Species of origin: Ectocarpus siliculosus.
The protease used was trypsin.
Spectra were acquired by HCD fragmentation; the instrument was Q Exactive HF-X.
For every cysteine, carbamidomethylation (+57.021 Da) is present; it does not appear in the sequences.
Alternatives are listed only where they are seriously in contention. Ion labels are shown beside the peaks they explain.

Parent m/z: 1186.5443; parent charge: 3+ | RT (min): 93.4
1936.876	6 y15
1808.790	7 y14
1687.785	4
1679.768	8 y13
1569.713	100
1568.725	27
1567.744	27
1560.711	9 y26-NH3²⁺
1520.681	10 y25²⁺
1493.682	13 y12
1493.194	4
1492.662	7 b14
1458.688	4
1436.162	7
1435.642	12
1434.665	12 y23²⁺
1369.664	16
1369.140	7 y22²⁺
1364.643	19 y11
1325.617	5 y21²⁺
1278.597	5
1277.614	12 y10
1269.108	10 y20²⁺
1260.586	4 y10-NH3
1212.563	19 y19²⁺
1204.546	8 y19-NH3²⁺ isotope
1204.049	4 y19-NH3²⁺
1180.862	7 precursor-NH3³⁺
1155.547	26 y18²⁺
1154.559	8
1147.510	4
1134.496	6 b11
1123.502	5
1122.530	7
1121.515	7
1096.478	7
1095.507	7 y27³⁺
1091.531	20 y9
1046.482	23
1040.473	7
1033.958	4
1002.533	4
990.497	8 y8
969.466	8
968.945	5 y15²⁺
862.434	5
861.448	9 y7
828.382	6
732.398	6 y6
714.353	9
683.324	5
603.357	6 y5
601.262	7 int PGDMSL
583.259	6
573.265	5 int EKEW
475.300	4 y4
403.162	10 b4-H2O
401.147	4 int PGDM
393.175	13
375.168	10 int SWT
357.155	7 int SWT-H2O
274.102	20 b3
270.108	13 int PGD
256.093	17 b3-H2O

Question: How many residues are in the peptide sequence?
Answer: 30 residues in total.

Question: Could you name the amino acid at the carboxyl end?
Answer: R = arginine.

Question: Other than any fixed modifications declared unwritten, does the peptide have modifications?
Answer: No.

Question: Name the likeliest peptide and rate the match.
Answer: EGSFPGDMSLINPFEKEWESWTEEEQATKR - very high